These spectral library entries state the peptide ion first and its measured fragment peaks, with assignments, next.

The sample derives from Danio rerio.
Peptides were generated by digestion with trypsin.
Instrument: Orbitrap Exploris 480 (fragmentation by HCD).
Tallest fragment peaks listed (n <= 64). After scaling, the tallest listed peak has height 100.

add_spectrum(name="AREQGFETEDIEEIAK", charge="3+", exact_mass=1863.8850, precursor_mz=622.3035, peakList=[(120.081, 74, "immonium F"), (129.103, 24, "y1-H2O+"), (130.087, 17, "y1-NH3+"), (132.102, 32), (136.076, 15), (147.113, 23, "y1+"), (166.087, 16), (171.150, 37), (185.165, 17), (197.130, 21), (199.145, 16), (201.088, 12), (201.124, 23, "y2-NH3+"), (202.084, 12), (202.107, 100), (213.160, 17), (216.099, 24), (218.151, 18, "y2+"), (221.129, 14), (225.124, 17), (226.120, 15), (230.079, 16), (231.098, 14), (243.135, 70), (244.094, 25), (245.078, 18), (249.125, 21), (298.141, 33), (331.175, 23), (355.163, 15), (358.164, 21, "int. EDI"), (364.152, 18), (380.670, 13), (381.180, 14), (406.169, 37), (409.180, 22), (420.094, 15), (429.236, 25), (475.180, 17), (485.242, 15, "b4+"), (487.206, 19, "int. EDIE"), (505.238, 17), (535.210, 19), (542.269, 40, "b5+"), (562.194, 16), (565.260, 16), (583.267, 28), (589.321, 21, "y5+"), (604.319, 27), (689.333, 47, "b6+"), (760.322, 19), (762.403, 26), (773.420, 17), (800.328, 34), (817.346, 57), (818.383, 43, "b7+"), (819.400, 21), (873.426, 13), (876.439, 21), (891.438, 12), (902.450, 25), (946.485, 19, "y8+"), (1047.523, 16, "y9+"), (1163.501, 15, "b10+")])
ID confidence: firm